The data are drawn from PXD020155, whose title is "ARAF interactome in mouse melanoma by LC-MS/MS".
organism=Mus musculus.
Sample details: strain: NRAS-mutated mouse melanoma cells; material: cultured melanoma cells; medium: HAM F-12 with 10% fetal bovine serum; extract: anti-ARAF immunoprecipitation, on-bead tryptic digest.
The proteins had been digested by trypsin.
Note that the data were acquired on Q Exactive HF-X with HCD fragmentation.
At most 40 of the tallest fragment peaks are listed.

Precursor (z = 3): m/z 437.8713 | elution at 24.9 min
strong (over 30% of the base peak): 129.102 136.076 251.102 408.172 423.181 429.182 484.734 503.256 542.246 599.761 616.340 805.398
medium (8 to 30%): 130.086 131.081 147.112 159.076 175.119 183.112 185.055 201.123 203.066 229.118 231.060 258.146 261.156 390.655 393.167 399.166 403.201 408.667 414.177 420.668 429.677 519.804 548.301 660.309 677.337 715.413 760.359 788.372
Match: LDDYQERMNK [0.99]
Molecular formula: C54H86N16O20S
Calculated monoisotopic mass: 1310.5925 Da
Bond coverage: 8 of 9
From protein: Caprin-1 (Caprin1, Q60865)
Location: 73-82
Taxon: Mus musculus
Precursor neutral mass: 1310.592 Da
What each peak is:
y1-H2O: 129.102
y1-NH3: 130.086
y2²⁺: 131.081
Imm-Y: 136.076
y1: 147.112
a2: 201.123
internal DD-CO: 203.066
b2: 229.118
internal DD: 231.060
y2: 261.156
y6²⁺: 403.201
y7²⁺: 484.734
y8²⁺: 542.246
y4: 548.301
y9²⁺: 599.761
y5-NH3: 660.309
y5: 677.337
y6-NH3: 788.372
y6: 805.398